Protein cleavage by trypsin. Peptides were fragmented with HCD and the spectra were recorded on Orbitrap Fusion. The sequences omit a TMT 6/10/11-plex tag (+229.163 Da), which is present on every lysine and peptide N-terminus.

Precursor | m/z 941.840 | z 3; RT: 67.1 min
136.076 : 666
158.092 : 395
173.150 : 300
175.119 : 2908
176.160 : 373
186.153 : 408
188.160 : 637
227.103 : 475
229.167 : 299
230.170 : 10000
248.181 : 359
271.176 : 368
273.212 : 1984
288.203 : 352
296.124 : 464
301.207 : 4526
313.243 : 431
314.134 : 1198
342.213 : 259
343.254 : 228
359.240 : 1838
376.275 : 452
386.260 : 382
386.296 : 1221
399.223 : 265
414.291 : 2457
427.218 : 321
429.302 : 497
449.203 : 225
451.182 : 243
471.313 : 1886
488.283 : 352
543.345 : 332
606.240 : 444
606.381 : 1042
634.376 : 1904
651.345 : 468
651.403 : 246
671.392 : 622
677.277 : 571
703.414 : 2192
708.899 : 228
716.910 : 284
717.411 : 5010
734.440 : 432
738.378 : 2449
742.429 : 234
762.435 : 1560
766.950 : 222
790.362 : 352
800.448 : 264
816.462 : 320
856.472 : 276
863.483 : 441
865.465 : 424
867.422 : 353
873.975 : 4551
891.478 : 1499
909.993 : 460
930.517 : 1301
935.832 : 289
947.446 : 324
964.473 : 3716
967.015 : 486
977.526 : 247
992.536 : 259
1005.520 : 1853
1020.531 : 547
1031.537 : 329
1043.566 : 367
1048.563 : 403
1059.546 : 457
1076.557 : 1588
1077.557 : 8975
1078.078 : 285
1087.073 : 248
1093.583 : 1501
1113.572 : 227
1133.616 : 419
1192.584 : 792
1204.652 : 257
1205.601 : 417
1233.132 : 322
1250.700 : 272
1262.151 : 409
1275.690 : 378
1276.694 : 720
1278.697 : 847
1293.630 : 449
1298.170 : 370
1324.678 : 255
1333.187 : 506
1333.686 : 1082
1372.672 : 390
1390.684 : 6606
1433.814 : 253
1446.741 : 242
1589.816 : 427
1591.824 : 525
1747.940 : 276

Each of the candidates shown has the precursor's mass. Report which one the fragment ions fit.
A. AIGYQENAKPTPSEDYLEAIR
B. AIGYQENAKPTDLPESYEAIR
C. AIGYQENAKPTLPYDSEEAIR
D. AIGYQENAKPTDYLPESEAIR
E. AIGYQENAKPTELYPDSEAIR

It is B, AIGYQENAKPTDLPESYEAIR.

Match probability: 0.99
Annotated peaks:
175.12	y1
288.20	y2
359.24	y3
488.28	y4
651.35	y5
738.38	y6
867.42	y7
964.47	y8
1077.56	y9
1192.58	y10
1293.63	y11
1390.68	y12
1747.94	y13
909.99	y14++
967.02	y15++
1031.54	y16++
1205.60	y19++
1262.15	y20++
301.21	b1
414.29	b2
471.31	b3
634.38	b4
762.44	b5
891.48	b6
1005.52	b7
1076.56	b8
1433.81	b9
717.41	b9++
816.46	b11++
873.98	b12++
930.52	b13++
1043.57	b15++
1087.07	b16++
1233.13	b18++
158.09	y1-NH3
271.18	y2-NH3
342.21	y3-NH3
947.45	y8-NH3
1372.67	y12-H2O
708.90	b9-NH3++
865.47	b12-NH3++
1078.08	b16-H2O++
273.21	a1
386.30	a2
606.38	a4
734.44	a5
863.48	a6
977.53	a7
1048.56	a8
935.83	parent-H2O+++
227.10	internal PE
296.12	internal PTD-H2O
314.13	internal PTD
427.22	internal PTDL
429.30	internal AK
451.18	internal SYEA
543.35	internal NAK
606.24	internal PESYE
671.39	internal KPTD
677.28	internal PESYEA
136.08	Imm-Y
230.17	intact tag